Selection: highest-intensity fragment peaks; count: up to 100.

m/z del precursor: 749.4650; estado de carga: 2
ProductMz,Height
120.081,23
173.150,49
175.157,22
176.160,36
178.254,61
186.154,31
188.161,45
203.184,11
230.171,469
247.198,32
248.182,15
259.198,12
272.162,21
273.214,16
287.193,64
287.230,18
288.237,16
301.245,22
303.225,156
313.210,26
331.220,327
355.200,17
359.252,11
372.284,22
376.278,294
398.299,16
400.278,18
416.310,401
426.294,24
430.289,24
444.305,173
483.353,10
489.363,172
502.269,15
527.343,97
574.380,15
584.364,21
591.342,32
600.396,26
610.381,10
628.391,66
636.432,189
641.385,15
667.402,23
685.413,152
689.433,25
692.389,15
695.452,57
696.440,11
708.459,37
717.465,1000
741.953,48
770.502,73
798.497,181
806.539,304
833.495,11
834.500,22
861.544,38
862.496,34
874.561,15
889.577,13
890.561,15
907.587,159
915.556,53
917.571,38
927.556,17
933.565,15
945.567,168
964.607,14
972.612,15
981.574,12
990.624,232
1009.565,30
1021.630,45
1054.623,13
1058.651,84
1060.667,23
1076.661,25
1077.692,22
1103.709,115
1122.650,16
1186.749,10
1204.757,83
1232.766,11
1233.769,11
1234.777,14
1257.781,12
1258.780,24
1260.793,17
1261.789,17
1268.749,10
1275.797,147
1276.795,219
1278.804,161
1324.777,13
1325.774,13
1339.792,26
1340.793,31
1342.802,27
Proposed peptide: [TMT6plex]-TIM[Oxidation]TGLFLK[TMT6plex]
How sure: very high
Modified residues: a TMT 6/10/11-plex tag on the N-terminus, oxidation on M3 and a TMT 6/10/11-plex tag on K9
Formula: C64[13C]8H122N12[15N]2O17S
Theoretical neutral mass: 1496.9042 Da
Intensity explained: 70%
Bonds covered: 7 of 8
Observed mass: 1496.915 Da
Interpreted peaks: [(120.08, "imm(F)"), (230.17, "cleaved tag"), (272.16, "int TGL"), (303.23, "a1"), (331.22, "b1"), (359.25, "y1-17"), (376.28, "y1"), (416.31, "a2"), (426.29, "b2-18"), (444.31, "b2"), (489.36, "y2"), (527.34, "b3-64"), (591.34, "b3"), (628.39, "b4-64"), (636.43, "y3"), (685.41, "b5-64"), (692.39, "b4"), (717.47, "precursor-64(2+)"), (798.50, "b6-64"), (806.54, "y5"), (834.50, "a6"), (862.50, "b6"), (889.58, "y6-18"), (890.56, "y6-17"), (907.59, "y6"), (945.57, "b7-64"), (981.57, "a7"), (990.62, "y7-64"), (1009.57, "b7"), (1054.62, "y7"), (1058.65, "b8-64"), (1103.71, "y8-64"), (1122.65, "b8")]

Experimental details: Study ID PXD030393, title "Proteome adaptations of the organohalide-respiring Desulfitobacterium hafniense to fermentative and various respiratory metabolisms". The sample under study is from Desulfitobacterium hafniense DCB-2. Experimental condition: strain: DCB-2; material: cells; extract: OFF-Gel peptide fraction; fraction: 12. Enzymatic digestion was performed using trypsin. Fragmentation: HCD; instrument: Orbitrap Fusion Lumos.